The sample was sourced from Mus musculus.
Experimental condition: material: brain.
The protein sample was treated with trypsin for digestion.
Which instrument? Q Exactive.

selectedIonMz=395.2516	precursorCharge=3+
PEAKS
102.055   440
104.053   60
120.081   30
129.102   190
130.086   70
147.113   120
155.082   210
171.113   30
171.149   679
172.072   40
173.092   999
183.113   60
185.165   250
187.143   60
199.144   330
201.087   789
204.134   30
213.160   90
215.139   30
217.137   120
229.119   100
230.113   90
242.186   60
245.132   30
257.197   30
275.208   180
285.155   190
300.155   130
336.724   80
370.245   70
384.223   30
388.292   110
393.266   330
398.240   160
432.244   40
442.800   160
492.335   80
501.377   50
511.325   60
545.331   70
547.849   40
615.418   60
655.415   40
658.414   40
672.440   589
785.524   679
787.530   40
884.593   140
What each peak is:
102.06	E immonium
129.10	y1-H2O
130.09	y1-NH3
147.11	y1
171.11	internal LG
171.15	internal VV-CO
172.07	internal GN
173.09	a2
185.17	internal VL-CO
199.14	internal VV
201.09	b2
213.16	internal VL
229.12	internal EV
242.19	internal IK
257.20	y2-H2O
275.21	y2
285.16	internal LGN
300.16	b3
336.72	y6++
384.22	internal VLGN
388.29	y3
393.27	y7++
398.24	internal LGNI
442.80	y8++
492.34	y9++
501.38	y4
547.85	y10-H2O++
615.42	y5
655.42	y6-NH3
672.44	y6
785.52	y7
884.59	y8
Possible sequences:
1) AEVVLGNIIKK (very strong, 99%)
Calculated monoisotopic mass: 1182.7336 Da
Precursor mass error: -0.5 ppm
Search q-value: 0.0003
Species: Mus musculus
Order taken from the database: A1-E2